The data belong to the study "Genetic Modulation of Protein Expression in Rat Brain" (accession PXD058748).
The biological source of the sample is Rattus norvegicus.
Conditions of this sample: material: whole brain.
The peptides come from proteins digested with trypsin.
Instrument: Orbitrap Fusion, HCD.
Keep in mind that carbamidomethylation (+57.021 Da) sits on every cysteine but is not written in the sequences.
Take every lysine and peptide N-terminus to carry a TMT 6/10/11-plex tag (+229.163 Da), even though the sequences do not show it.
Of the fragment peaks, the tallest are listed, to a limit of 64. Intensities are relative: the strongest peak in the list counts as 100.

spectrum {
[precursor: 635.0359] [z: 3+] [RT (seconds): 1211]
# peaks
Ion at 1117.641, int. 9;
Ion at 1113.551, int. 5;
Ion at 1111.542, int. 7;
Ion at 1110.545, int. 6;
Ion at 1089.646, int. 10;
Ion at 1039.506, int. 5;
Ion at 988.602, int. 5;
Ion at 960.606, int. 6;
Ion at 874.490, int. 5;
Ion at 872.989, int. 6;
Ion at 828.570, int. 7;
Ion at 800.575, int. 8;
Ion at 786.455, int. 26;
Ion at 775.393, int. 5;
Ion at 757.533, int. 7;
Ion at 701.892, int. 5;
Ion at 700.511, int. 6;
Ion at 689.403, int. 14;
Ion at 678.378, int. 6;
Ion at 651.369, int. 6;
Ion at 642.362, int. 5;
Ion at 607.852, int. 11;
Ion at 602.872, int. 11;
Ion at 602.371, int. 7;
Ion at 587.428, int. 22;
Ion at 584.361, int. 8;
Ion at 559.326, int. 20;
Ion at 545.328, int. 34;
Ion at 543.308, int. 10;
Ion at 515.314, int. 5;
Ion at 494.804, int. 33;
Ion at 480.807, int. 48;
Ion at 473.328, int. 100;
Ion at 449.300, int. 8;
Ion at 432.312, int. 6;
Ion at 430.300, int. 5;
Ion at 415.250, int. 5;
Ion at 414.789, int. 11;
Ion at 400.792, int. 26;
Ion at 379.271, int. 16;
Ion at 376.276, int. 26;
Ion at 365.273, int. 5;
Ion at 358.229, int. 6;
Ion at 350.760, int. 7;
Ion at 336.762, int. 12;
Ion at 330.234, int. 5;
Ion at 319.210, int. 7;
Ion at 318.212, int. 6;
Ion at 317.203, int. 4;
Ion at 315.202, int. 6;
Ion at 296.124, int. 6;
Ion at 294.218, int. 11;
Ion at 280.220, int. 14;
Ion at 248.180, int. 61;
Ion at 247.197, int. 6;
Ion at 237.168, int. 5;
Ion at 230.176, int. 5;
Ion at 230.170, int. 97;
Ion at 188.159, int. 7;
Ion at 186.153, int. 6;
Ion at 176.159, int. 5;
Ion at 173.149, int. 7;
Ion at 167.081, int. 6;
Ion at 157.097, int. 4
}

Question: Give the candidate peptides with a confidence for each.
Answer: KIGACEPSEPK (99%)

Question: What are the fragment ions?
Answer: 230.170 [cleaved tag] | 237.168 [y2^2] | 294.218 [b1^2] | 350.760 [b2^2] | 376.276 [y1] | 379.271 [b3^2] | 414.789 [b4^2] | 473.328 [y2] | 494.804 [b5^2] | 559.326 [b6^2] | 584.361 [y3-H2O] | 587.428 [b1] | 602.371 [y3] | 607.852 [b7^2] | 642.362 [b8-H2O^2] | 651.369 [b8^2] | 689.403 [y4] | 700.511 [b2] | 757.533 [b3] | 786.455 [y5] | 800.575 [a4] | 828.570 [b4] | 960.606 [a5] | 988.602 [b5] | 1089.646 [a6] | 1117.641 [b6]